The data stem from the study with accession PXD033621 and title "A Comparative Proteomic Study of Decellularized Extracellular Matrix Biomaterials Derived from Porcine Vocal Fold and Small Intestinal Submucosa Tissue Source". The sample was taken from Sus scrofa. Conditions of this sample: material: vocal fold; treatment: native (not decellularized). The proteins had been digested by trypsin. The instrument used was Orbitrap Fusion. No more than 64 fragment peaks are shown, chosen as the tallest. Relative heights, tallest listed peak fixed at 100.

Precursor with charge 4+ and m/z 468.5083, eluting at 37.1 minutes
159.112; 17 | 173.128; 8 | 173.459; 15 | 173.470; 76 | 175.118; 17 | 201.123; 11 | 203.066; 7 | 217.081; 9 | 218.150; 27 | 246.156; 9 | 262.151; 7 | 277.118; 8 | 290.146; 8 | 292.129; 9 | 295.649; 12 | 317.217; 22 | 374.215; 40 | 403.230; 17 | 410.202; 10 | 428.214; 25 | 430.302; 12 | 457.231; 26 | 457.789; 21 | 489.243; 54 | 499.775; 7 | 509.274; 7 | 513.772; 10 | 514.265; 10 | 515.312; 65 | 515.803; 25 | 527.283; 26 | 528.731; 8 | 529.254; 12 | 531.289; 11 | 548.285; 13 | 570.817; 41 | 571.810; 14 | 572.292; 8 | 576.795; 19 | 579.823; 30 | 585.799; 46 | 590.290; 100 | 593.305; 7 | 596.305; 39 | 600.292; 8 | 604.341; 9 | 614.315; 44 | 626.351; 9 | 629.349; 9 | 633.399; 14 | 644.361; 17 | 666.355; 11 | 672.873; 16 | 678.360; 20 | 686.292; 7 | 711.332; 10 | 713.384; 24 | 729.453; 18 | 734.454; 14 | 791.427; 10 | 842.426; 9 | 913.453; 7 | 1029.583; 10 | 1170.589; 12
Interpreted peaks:
614.315 → b6
570.817 → y11-H2O^2
596.305 → b6-H2O
579.823 → y11^2
218.150 → y2
527.283 → b5
428.214 → b4
713.384 → b7
317.217 → y3
457.789 → y9^2
729.453 → y7
159.112 → y3^2
672.873 → y13^2
430.302 → y4
201.123 → y2-NH3
410.202 → b4-H2O
1029.583 → y10
629.349 → y12^2
842.426 → b8
509.274 → b5-H2O
Sequence: KPDSVSVEN[Deamidated]GKDALIVAK [99%]
PTMs: deamidation on N9 | Molecular formula: C81H139N21O29 | Monoisotopic mass: 1870.0048 Da | Measured neutral mass: 1870.004 Da | Order not shown by the fragments: K1-S4, G10-K11, D12-L14, A17-K18